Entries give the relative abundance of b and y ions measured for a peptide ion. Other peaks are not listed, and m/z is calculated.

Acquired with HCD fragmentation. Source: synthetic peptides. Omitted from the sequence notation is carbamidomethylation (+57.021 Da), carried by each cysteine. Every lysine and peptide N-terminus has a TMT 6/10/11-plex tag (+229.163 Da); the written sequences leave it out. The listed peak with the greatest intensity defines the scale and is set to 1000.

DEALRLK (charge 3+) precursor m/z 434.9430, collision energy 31
658.361 ; intensité 260 [b4]
545.277 ; intensité 970 [b3]
489.360 ; intensité 840 [y2]
479.816 ; intensité 880 [y6²⁺]
474.240 ; intensité 510 [b2]
464.277 ; intensité 60 [b6²⁺]
415.295 ; intensité 680 [y5²⁺]
407.735 ; intensité 670 [b5²⁺]
379.776 ; intensité 40 [y4²⁺]
376.276 ; intensité 1000 [y1]
345.197 ; intensité 500 [b1]
323.234 ; intensité 70 [y3²⁺]
245.184 ; intensité 70 [y2²⁺]

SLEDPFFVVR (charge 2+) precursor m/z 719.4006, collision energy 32
1263.682 ; intensité 40 [b9]
1164.614 ; intensité 50 [b8]
1121.599 ; intensité 30 [y9]
1065.545 ; intensité 70 [b7]
1008.515 ; intensité 20 [y8]
918.477 ; intensité 100 [b6]
879.472 ; intensité 40 [y7]
771.409 ; intensité 10 [b5]
764.445 ; intensité 1000 [y6]
674.356 ; intensité 860 [b4]
559.329 ; intensité 60 [b3]
430.286 ; intensité 30 [b2]
373.256 ; intensité 10 [y3]
317.202 ; intensité 60 [b1]
274.187 ; intensité 10 [y2]
175.119 ; intensité 120 [y1]

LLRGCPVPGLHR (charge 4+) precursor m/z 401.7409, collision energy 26
646.889 ; intensité 10 [b10²⁺]
590.347 ; intensité 90 [b9²⁺]
579.336 ; intensité 560 [y5]
513.310 ; intensité 220 [b7²⁺]
482.283 ; intensité 150 [y4]
463.776 ; intensité 60 [b6²⁺]
425.262 ; intensité 40 [y3]
415.249 ; intensité 1000 [b5²⁺]
335.234 ; intensité 20 [b4²⁺]
312.178 ; intensité 60 [y2]
306.723 ; intensité 10 [b3²⁺]
290.172 ; intensité 190 [y5²⁺]
175.119 ; intensité 50 [y1]
156.593 ; intensité 20 [y2²⁺]

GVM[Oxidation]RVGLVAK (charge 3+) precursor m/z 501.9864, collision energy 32
815.555 ; intensité 120 [y6]
716.487 ; intensité 180 [y5]
659.465 ; intensité 70 [y4]
609.384 ; intensité 30 [y9²⁺]
564.842 ; intensité 50 [b9²⁺]
546.381 ; intensité 560 [y3]
533.295 ; intensité 30 [b3]
529.323 ; intensité 60 [b8²⁺]
486.332 ; intensité 170 [y7²⁺]
447.313 ; intensité 1000 [y2]
423.247 ; intensité 30 [b6²⁺]
394.736 ; intensité 20 [b5²⁺]
386.260 ; intensité 90 [b2]
376.276 ; intensité 390 [y1]
345.202 ; intensité 240 [b4²⁺]
287.192 ; intensité 40 [b1]
273.694 ; intensité 80 [y3²⁺]

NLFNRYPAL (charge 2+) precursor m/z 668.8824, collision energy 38
993.552 ; intensité 140 [y8]
880.468 ; intensité 130 [y7]
874.510 ; intensité 30 [b5]
733.399 ; intensité 60 [y6]
718.409 ; intensité 150 [b4]
619.356 ; intensité 50 [y5]
604.366 ; intensité 360 [b3]
603.335 ; intensité 130 [b8²⁺]
567.817 ; intensité 90 [b7²⁺]
519.290 ; intensité 180 [b6²⁺]
497.279 ; intensité 30 [y8²⁺]
463.255 ; intensité 120 [y4]
457.297 ; intensité 550 [b2]
437.758 ; intensité 1000 [b5²⁺]
344.213 ; intensité 600 [b1]
300.192 ; intensité 610 [y3]
203.139 ; intensité 90 [y2]
132.102 ; intensité 30 [y1]

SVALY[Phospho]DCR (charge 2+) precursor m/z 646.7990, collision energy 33
1118.479 ; intensité 30 [b7]
976.396 ; intensité 40 [y7]
958.448 ; intensité 430 [b6]
877.327 ; intensité 80 [y6]
843.422 ; intensité 50 [b5]
806.290 ; intensité 20 [y5]
693.206 ; intensité 20 [y4]
600.392 ; intensité 110 [b4]
487.308 ; intensité 110 [b3]
416.271 ; intensité 140 [b2]
335.150 ; intensité 1000 [y2]
317.202 ; intensité 90 [b1]
175.119 ; intensité 80 [y1]

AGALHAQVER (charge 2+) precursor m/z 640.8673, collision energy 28
1106.616 ; intensité 410 [b9]
980.527 ; intensité 300 [y9]
977.573 ; intensité 80 [b8]
923.506 ; intensité 110 [y8]
878.505 ; intensité 130 [b7]
852.469 ; intensité 210 [y7]
750.446 ; intensité 140 [b6]
739.385 ; intensité 290 [y6]
679.409 ; intensité 480 [b5]
602.326 ; intensité 220 [y5]
553.811 ; intensité 230 [b9²⁺]
542.350 ; intensité 410 [b4]
489.290 ; intensité 340 [b8²⁺]
439.756 ; intensité 540 [b7²⁺]
429.266 ; intensité 330 [b3]
403.230 ; intensité 60 [y3]
375.727 ; intensité 170 [b6²⁺]
358.229 ; intensité 110 [b2]
340.208 ; intensité 180 [b5²⁺]
301.207 ; intensité 410 [b1]
175.119 ; intensité 1000 [y1]